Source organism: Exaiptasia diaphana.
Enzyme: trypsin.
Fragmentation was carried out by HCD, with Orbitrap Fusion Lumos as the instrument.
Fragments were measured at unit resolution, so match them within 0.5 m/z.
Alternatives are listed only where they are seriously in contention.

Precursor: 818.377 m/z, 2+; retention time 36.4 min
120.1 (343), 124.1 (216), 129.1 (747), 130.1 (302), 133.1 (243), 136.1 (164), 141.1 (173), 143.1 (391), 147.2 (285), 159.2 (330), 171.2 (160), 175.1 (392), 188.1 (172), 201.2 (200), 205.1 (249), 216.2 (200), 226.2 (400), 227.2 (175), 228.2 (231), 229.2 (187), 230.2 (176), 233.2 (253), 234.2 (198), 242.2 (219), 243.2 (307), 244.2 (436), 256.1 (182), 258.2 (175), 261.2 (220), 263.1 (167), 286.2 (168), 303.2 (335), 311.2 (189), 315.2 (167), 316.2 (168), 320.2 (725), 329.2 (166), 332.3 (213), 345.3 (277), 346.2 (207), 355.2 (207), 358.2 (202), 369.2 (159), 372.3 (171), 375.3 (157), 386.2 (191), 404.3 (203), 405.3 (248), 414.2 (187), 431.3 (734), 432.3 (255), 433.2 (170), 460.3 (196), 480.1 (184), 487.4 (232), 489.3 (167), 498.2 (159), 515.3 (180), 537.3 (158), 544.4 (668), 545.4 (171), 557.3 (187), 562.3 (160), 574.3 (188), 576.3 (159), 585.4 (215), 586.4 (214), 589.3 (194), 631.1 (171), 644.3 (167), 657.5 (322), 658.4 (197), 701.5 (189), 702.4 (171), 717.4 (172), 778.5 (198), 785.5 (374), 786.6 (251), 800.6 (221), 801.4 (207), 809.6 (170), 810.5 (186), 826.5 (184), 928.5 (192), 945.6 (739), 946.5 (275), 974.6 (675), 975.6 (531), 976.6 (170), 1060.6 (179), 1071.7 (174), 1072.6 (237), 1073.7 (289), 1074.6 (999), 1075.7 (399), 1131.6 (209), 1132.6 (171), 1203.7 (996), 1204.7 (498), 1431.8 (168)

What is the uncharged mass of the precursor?
In daltons, 1634.739, from (m/z − 1.00728) × 2.

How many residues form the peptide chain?
13 residues.

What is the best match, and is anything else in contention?
GM(+15.99)DLEEC(+57.02)QIIQQR
Certainty: 0.99

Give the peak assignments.
y1 175.1, y2 303.2, y3 431.3, y4 544.4, y5 657.5, y6 785.5, y7 945.6, y8 1074.6, y9 1203.7, y11 1431.8, b2 205.1, b3 320.2, b5 562.3, y3-NH3 414.2, a4 405.3, p-H2O++ 809.6, y3 M+1 432.3, y4 M+1 545.4, y7 M+1 946.5, y8 M+1 1075.7, y9 M+1 1204.7

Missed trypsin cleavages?
No.

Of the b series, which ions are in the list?
b2, b3 and b5.

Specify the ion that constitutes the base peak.
m/z 1074.6 is due to y8, that is, the last 8 residues (ECQIIQQR), charge 1+.